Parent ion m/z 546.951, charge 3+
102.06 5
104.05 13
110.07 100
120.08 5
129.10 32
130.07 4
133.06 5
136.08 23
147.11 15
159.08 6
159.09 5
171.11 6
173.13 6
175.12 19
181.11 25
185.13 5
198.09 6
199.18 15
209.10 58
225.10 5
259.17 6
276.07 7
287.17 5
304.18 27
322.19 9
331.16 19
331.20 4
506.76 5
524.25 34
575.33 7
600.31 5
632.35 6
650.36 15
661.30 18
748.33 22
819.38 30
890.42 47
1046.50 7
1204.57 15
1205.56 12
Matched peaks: 175.12 [y1 +R] | 524.25 [y4 +GYE] | 661.30 [y5 +H] | 331.16 [y5^2] | 748.33 [y6 +S] | 819.38 [y7 +A] | 890.42 [y8 +A] | 1046.50 [y10 +GV] | 1204.57 [y12 +GT] | 209.10 [b2 +HA] | 322.19 [b3 +L] | 650.36 [b7] | 304.18 [b3-18] | 575.33 [b6-18] | 632.35 [b7-18] | 181.11 [a2] | 159.08 [internal GT] | 171.11 [internal IG] | 185.13 [internal AL] | 225.10 [internal SH] | 102.06 [immonium E] | 110.07 [immonium H] | 136.08 [immonium Y]
Possible sequences:
* HALIGTGVAASHGYER 0.99
Modified residues: none | Molecular formula: C71H111N23O22 | Protein: Peptidase M42 family protein (TPE_1889, S6A0T8) | Precursor neutral mass: 1637.831 Da | Residues whose order the peaks leave open: H1-A2, G5-T6, G13-E15

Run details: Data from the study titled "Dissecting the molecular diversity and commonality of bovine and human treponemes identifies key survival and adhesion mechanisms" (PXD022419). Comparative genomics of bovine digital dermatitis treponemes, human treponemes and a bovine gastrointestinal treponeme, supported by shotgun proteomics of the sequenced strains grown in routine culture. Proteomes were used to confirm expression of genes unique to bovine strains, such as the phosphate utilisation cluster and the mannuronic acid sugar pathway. Recorded for this sample: organism: Treponema pedis; material: cell pellet. The digestion used trypsin. MS/MS acquired on Q Exactive.